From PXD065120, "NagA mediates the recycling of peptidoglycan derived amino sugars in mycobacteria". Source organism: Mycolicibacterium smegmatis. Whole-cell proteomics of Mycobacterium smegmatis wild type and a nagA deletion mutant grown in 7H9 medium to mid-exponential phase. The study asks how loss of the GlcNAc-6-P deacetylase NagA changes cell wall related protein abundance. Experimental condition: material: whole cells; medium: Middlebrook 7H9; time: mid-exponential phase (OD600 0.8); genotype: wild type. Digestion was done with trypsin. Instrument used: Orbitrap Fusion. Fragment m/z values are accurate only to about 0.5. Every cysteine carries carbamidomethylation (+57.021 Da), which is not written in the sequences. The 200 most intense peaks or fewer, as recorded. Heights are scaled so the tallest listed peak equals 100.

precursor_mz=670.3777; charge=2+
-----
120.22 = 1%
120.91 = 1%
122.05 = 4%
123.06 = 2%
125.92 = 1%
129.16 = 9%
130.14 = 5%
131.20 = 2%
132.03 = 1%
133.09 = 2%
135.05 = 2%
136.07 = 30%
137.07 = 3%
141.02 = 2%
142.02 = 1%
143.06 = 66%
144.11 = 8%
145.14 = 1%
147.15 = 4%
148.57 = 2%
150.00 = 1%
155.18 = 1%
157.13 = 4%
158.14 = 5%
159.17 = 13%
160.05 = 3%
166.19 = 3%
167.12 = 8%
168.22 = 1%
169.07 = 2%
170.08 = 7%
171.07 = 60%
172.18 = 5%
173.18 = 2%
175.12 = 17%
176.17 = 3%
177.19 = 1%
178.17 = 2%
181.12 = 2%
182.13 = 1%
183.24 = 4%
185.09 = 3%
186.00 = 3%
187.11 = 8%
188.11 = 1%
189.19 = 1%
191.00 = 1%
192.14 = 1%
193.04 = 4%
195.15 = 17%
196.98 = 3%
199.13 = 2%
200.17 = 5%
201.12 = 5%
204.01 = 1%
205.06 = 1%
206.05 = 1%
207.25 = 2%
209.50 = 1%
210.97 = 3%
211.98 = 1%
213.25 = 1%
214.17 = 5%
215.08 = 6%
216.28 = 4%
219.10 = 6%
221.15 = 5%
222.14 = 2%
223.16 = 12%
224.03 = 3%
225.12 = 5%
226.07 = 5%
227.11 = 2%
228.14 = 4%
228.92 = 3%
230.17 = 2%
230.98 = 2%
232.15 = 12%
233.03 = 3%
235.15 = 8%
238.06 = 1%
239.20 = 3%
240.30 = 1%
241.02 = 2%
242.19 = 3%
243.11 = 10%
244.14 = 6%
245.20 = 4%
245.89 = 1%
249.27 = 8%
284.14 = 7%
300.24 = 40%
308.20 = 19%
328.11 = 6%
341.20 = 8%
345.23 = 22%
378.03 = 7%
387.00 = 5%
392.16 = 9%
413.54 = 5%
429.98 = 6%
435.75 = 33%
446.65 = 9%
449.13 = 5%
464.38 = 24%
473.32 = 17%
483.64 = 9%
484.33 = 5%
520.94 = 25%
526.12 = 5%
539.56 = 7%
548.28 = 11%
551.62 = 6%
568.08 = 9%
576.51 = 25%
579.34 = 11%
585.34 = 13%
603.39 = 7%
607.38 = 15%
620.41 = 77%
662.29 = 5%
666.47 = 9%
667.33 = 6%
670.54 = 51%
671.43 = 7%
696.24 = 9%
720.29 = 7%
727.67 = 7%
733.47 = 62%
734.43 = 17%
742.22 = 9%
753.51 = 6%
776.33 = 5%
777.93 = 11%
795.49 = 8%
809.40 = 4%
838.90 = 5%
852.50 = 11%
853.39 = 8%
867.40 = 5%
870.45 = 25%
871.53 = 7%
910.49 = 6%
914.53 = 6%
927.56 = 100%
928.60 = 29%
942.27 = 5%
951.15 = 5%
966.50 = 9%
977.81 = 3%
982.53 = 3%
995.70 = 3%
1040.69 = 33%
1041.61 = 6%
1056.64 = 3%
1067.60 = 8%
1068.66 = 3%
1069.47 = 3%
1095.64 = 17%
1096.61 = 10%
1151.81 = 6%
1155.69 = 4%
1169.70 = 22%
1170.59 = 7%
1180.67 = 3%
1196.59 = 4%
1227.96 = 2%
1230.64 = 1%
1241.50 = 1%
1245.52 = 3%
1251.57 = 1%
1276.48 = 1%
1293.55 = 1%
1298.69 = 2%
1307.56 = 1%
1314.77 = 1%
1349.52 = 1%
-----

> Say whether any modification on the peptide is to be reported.
Nope.

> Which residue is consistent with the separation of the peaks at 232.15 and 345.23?
For a gap of 113.08, the match is leucine or isoleucine (L/I), with residue mass 113.08.

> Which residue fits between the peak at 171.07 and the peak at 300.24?
Observed 129.17, residue mass 129.04, matched to glutamate (E).

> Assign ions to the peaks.
- y8, 927.56
- y5, 620.41
- a2, 143.06
- y6, 733.47
- b2, 171.07
- b3, 300.24
- y7^2, 435.75
- y9, 1040.69
- y8 isotope, 928.60
- y7, 870.45
- y10-H2O^2, 576.51
- y9^2, 520.94
- y8^2, 464.38
- y10, 1169.70
- y3, 345.23
- y1, 175.12
- y4, 473.32
- y6 isotope, 734.43
- b6, 607.38
- y10^2, 585.34
- y2, 232.15
- a6, 579.34
- y7-H2O, 852.50
- y10 isotope, 1170.59
- y7 isotope, 871.53
- y5-NH3, 603.39
- y9 isotope, 1041.61
- y8-NH3, 910.49
- y2-H2O, 214.17
- y1-NH3, 158.14
- y1-H2O, 157.13
- b9, 995.70

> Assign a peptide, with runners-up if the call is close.
GIEIGHIFQLGR
Chance of being right: 0.99
Alternatives: none in contention

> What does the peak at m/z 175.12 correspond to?
Ion: y1. m/z: 175.12. Corresponds to the last residue (R), charge 1+.

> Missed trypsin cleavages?
No.

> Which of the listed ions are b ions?
b2, b3, b6 and b9.